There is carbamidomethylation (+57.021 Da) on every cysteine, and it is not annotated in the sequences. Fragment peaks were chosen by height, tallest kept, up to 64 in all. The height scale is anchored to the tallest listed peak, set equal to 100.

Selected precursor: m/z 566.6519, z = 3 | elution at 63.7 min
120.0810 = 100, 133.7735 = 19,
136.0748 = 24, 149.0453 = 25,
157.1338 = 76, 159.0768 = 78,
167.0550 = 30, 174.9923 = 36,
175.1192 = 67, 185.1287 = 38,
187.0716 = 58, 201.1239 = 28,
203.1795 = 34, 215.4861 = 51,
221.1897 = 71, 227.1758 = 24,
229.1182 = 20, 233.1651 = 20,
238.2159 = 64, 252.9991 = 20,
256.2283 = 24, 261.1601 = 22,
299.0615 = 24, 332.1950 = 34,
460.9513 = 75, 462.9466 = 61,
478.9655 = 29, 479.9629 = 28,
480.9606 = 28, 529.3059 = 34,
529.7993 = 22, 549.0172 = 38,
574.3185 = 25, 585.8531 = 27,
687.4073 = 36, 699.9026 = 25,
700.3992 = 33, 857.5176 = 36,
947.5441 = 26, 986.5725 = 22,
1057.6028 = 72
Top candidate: DALDLIAEAVDKVGLR
Match confidence: almost certain
Calculated mass: 1696.9359 Da | Precursor mass error: -1.2 ppm | Matched intensity: 30% | Cleavages seen: 8 of 15 | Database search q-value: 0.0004 | From protein: Enolase (eno, Q0RCG8) | Organism: Frankia alni | Measured neutral mass: 1696.934 Da | Order taken from the database: D1-A2, D4-L5, A9-V10, D11-L15
Assignments: a2 = 159.08, y1 = 175.12, b2 = 187.07, y10++ = 529.31, y11++ = 585.85, y6 = 687.41, y13++ = 699.90, y13++ 13C = 700.40, y8 = 857.52, y9 = 986.57, y10 = 1057.60

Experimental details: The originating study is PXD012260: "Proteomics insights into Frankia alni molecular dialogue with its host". The sample analysed here came from Frankia alni ACN14a. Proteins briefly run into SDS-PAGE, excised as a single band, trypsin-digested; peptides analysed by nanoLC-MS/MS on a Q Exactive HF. The protein sample was treated with trypsin for digestion.